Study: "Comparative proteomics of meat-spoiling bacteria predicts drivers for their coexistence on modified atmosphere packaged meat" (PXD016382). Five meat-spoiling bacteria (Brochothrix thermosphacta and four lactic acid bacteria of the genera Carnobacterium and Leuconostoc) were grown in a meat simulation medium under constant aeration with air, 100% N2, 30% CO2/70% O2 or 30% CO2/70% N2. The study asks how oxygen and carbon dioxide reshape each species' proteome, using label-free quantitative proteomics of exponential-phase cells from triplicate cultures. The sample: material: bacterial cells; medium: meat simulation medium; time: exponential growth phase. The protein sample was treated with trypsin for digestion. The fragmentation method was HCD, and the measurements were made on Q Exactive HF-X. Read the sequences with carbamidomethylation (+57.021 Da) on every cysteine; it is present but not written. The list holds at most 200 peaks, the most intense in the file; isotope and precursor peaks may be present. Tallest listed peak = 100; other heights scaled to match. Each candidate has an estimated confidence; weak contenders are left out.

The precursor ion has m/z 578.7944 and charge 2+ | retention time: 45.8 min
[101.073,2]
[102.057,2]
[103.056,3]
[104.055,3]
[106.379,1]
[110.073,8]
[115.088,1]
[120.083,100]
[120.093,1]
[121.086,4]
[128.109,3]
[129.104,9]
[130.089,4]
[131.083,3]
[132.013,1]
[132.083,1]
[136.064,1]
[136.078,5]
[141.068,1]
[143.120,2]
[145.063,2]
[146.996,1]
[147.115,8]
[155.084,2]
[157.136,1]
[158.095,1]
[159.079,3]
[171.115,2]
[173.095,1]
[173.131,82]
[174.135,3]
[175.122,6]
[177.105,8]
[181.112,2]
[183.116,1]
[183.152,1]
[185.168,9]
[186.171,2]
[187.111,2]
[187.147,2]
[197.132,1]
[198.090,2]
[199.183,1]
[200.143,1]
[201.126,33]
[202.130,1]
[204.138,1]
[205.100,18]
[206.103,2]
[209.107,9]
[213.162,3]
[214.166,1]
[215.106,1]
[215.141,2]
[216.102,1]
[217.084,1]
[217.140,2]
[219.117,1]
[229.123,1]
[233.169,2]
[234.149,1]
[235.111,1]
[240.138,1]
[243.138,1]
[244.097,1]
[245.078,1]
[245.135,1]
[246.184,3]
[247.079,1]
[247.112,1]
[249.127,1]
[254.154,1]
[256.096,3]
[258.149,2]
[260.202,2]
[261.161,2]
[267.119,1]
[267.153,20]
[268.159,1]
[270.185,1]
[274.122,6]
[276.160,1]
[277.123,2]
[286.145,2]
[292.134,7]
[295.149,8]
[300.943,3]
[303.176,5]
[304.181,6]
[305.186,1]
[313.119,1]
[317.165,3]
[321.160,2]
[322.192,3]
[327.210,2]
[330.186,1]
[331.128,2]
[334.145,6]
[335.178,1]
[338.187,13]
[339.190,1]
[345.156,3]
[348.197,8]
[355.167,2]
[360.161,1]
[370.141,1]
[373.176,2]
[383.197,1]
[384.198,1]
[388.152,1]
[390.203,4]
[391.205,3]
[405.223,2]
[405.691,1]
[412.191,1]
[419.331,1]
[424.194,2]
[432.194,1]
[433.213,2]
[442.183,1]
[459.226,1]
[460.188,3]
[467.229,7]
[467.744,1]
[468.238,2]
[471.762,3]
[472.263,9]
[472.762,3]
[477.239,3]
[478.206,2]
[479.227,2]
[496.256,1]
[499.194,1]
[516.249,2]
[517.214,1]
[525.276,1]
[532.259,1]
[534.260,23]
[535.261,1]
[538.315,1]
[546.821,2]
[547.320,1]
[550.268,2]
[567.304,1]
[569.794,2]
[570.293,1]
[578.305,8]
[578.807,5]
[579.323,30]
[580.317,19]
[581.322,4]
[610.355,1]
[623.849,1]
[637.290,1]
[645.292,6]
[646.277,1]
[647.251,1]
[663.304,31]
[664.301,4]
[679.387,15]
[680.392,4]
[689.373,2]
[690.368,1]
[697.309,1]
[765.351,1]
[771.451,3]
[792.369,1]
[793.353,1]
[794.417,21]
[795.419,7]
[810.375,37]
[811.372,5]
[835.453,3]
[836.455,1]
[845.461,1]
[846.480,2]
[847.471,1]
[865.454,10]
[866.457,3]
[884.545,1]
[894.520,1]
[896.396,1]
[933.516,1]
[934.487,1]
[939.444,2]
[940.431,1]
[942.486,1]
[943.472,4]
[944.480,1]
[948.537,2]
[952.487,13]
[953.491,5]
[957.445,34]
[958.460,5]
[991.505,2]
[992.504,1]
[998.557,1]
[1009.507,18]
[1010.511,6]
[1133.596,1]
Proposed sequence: FGSADVLEYR
Estimated confidence: confident, 99%
Could also be: none
Modified residues: none
Molecular formula: C52H77N13O17
Calculated mass: 1155.5560 Da
Mass error: +15.7 ppm
Protein: Quinone oxidoreductase (BTBSAS_160049, A0A1D2L2M9)
Location: 9-18
Organism: Brochothrix thermosphacta
Precursor neutral mass: 1155.574 Da
Marked peaks: 175.122 [y1] | 338.187 [y2] | 467.229 [y3] | 679.387 [y5] | 794.417 [y6] | 865.454 [y7] | 952.487 [y8] | 1009.507 [y9] | 205.100 [b2] | 292.134 [b3] | 158.095 [y1-NH3] | 321.160 [y2-NH3] | 467.744 [y8-H2O 2+] | 991.505 [y9-H2O] | 496.256 [y9-H2O 2+] | 274.122 [b3-H2O] | 460.188 [b5-H2O] | 177.105 [a2] | 569.794 [parent-H2O 2+] | 198.090 [internal-GSA-H2O] | 216.102 [internal-GSA] | 286.145 [internal-ADV] | 331.128 [internal-GSAD] | 373.176 [internal-SADV] | 102.057 [imm(E)] | 120.083 [imm(F)] | 136.078 [imm(Y)] | 121.086 [imm(F) 13C] | 206.103 [b2 13C] | 339.190 [y2 13C] | 570.293 [parent-H2O 2+ 13C] | 680.392 [y5 13C] | 795.419 [y6 13C] | 866.457 [y7 13C] | 953.491 [y8 13C] | 992.504 [y9-H2O 13C] | 1010.511 [y9 13C]
Likely also present: SLFFEGSNEK (2+), giving 147.115 [y1] | 201.126 [b2] | 276.160 [y2] | 348.197 [b3] | 390.203 [y3] | 477.239 [y4] | 534.260 [y5] | 663.304 [y6] | 810.375 [y7] | 957.445 [y8]